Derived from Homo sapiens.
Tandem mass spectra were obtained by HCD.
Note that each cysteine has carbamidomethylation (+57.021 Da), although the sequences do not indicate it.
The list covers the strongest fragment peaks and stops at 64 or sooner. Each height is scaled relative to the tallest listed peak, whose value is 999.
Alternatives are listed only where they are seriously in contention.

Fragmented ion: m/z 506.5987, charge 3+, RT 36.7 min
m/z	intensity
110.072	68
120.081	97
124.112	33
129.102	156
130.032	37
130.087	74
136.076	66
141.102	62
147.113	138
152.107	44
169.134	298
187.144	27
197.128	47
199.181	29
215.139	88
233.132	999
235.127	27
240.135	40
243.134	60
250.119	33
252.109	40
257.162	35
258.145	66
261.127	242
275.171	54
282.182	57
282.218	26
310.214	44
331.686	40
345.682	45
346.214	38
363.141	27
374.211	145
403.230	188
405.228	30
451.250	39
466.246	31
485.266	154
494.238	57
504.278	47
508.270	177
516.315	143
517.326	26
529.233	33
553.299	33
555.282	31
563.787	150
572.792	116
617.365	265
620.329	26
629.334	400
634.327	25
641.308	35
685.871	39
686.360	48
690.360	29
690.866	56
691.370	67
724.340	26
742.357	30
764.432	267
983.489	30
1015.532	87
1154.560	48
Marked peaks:
ion	m/z
a2	233.132
y12^2	629.334
y7	764.432
y6	617.365
b2	261.127
y4	403.230
y10^2	508.270
y1-H2O	129.102
prec-CH4SO^3	485.266
y11-H2O^2	563.787
b3	374.211
y5	516.315
y1	147.113
y11^2	572.792
immonium F	120.081
int(TL)	215.139
y10	1015.532
y1-NH3	130.087
immonium H	110.072
y2-NH3	258.145
int(IE)	243.134
y2	275.171
b11-H2O	1154.560
b2-CH4SO	197.128
b3-CH4SO	310.214
int(GGH)	252.109
y13^2	685.871
y8^2	451.250
y2-H2O	257.162
b6-CH4SO	553.299
b7-CH4SO	690.360
int(TL-CO)	187.144
y12-H2O^2	620.329
Candidate: M(ox)IIEGGHFTLGAQK (high, 99%)
Modified residues: oxidation on M1
Molecular formula: C67H108N18O20S
Monoisotopic mass: 1516.7708 Da
Explained intensity: 75%
Backbone bonds with an ion: 11 of 13
Protein match: Chromodomain-helicase-DNA-binding protein 1-like (CHD1L, Q86WJ1)
Neutral mass: 1516.774 Da
Order taken from the database: G11-A12